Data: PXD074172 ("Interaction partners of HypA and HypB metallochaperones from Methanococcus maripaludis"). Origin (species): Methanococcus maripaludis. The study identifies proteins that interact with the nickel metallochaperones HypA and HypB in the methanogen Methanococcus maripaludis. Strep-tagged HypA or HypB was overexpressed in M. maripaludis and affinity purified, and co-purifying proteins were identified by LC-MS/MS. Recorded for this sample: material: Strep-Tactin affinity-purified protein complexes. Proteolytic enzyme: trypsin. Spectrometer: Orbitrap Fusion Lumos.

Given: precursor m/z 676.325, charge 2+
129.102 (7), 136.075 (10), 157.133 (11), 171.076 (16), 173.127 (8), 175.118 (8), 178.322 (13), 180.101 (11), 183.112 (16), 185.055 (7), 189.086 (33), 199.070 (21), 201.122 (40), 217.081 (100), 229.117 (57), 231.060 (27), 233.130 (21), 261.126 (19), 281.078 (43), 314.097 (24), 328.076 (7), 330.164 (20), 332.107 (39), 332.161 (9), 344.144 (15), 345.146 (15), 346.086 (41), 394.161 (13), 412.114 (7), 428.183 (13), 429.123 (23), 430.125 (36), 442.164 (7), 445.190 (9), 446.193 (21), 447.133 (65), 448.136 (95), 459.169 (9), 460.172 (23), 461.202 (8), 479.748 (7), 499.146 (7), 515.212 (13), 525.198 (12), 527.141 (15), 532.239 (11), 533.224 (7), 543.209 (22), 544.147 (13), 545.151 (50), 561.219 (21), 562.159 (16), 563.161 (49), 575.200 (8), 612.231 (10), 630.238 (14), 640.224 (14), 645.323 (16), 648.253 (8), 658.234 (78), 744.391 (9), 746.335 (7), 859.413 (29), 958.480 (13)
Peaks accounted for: 217.081 y_2-CH4SO+, 281.078 y_2+, 330.164 y_3-CH4SO+, 394.161 y_3+, 532.239 b_5+, 645.323 b_6+, 744.391 b_7+, 859.413 b_8+, 958.480 b_9+
Match: MIAESLVDVLM(ox)D
Match probability: 85%
Alternatives: none
Modified residues: oxidation on M11
Cleavages seen: 6 of 11
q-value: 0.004
Cleavage: one end was not made by the enzyme